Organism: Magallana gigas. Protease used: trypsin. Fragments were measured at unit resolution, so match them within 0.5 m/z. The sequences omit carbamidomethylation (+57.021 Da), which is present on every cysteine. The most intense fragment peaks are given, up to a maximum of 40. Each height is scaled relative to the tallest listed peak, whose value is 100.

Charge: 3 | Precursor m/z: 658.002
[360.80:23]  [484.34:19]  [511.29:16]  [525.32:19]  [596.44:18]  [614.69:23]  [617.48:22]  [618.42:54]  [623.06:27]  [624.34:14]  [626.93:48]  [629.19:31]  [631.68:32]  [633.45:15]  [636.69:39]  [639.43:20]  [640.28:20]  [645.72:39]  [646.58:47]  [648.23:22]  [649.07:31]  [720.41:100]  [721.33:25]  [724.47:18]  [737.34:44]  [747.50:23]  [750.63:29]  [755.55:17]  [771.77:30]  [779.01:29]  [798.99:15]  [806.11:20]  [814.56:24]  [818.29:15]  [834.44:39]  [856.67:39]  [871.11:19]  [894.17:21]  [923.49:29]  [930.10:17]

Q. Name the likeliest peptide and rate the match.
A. IPANEVLWSQNPDYIGR
Est. probability: 99%

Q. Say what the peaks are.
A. 360.80: y(6)++ | 525.32: b(5)+ or y(9)++ | 618.42: y(10)++ | 624.34: b(6)+ | 626.93: b(11)++ | 720.41: y(6)+ | 721.33: y(6)+ iso1 | 724.47: y(12)++ | 737.34: b(7)+ | 814.56: b(14)++ | 834.44: y(7)+ | 871.11: b(15)++ | 923.49: b(8)+ | 930.10: y(16)++

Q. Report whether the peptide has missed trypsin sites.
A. Count: 0.

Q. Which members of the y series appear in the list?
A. y6, y7, y10, y12 and y16.

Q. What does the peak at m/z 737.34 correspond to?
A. Ion b(7)+ is the peak at m/z 737.34: the first 7 residues (IPANEVL), charge 1+.